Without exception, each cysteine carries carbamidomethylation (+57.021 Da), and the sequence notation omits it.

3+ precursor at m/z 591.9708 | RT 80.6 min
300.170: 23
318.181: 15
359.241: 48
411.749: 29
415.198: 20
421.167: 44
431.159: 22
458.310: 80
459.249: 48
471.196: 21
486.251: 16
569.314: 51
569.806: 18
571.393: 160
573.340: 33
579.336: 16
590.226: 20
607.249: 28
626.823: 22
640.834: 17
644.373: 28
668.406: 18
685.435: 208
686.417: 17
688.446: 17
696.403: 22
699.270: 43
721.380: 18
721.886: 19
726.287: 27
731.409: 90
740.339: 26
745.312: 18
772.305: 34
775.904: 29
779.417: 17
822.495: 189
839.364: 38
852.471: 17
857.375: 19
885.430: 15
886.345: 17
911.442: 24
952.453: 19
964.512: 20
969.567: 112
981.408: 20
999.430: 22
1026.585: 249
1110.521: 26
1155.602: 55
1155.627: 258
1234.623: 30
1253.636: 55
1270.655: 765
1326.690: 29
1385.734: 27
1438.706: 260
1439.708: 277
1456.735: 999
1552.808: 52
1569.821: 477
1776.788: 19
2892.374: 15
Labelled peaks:
ion	m/z
y3 +IAR	359.241
y4 +V	458.310
y5 +L	571.393
y6 +N	685.435
y7 +H	822.495
y7++	411.749
y8 +F	969.567
y9 +G	1026.585
y10 +E	1155.627
y11 +D	1270.655
y12 +W	1456.735
y13 +L	1569.821
b3 +GFL	318.181
y6-NH3	668.406
y10-H2O++	569.314
y10-NH3++	569.806
y11-NH3	1253.636
y11-H2O++	626.823
y12-NH3	1439.708
b3-H2O	300.170
b4-H2O	486.251
int. LWD	415.198
int. WDE	431.159
int. EGFH	471.196
Match: GFLWDEGFHNLVIAR, probability 90%
Molecular formula: C84H120N22O21 | Mass error: -5.2 ppm | Measured neutral mass: 1772.891 Da

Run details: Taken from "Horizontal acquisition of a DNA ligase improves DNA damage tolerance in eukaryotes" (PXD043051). Species sampled: Adineta vaga. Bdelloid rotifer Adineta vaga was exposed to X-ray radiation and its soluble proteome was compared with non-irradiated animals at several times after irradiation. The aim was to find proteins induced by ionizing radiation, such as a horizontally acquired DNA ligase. The sample: material: whole animal soluble protein extract. Protease for the digest: trypsin. The instrument in this experiment was timsTOF Pro.